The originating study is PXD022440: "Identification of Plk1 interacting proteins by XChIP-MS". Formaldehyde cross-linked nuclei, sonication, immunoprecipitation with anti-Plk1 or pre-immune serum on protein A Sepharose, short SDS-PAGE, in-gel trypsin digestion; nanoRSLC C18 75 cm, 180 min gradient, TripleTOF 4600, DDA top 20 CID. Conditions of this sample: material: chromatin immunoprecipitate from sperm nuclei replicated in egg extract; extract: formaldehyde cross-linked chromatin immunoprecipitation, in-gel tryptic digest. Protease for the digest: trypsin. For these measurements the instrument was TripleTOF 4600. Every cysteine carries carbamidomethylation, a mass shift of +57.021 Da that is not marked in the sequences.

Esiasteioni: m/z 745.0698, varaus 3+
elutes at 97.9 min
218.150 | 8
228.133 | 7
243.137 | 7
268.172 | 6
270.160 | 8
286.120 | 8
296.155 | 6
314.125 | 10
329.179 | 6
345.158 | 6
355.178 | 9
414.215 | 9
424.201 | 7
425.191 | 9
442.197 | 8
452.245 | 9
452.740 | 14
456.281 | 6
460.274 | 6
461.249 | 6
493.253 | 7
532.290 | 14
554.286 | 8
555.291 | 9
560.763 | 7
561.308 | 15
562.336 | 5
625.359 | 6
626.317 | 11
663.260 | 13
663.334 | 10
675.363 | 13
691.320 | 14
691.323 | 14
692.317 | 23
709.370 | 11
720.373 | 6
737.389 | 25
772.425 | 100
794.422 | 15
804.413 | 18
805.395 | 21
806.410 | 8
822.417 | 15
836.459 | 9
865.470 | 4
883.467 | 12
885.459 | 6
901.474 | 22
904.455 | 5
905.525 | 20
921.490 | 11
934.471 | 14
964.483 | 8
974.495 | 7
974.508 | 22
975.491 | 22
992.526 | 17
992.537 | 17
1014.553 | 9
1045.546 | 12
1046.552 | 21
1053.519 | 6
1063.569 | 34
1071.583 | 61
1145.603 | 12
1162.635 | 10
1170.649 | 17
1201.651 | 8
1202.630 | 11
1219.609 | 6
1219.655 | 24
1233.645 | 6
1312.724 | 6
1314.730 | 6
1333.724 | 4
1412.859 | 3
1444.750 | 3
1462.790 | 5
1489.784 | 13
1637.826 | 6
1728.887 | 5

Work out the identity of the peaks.
218.15,y2
228.13,b2
243.14,LE internal
329.18,y6-H2O++
442.20,EPNT internal
452.25,b8-H2O++
452.74,b8-NH3++
460.27,y4
461.25,b8++
532.29,b10++
626.32,PNTELA internal
675.36,y6
691.32,b6-H2O
692.32,b6-NH3
772.43,y7
794.42,a7
804.41,b7-H2O
805.40,b7-NH3
822.42,b7
883.47,y8-H2O
901.47,y8
904.46,b8-NH3
921.49,b8
974.51,b9-H2O
975.49,b9-NH3
992.53,b9
1014.55,y9
1045.55,b10-H2O
1046.55,b10-NH3
1063.57,b10
1071.58,y10
1145.60,b11-NH3
1162.64,b11
1170.65,y11
1201.65,b12-H2O
1202.63,b12-NH3
1219.66,b12
1312.72,y13
1314.73,b13-H2O
1444.75,b14-NH3

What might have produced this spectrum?
QVQTDHIVAAVGLEPNTELAK
Confidence in the match: near certain
Next best: -

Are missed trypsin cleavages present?
No.

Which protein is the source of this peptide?
Apoptosis-inducing factor 1, mitochondrial (aifm1.L, A0A1L8F6P6), residues 411 to 431.

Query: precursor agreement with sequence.
Using the theoretical m/z of 745.0656, one obtains an error of +5.6 ppm.

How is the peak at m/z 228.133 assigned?
m/z 228.133 is identified as b2, representing the first 2 residues (QV), charge 1+.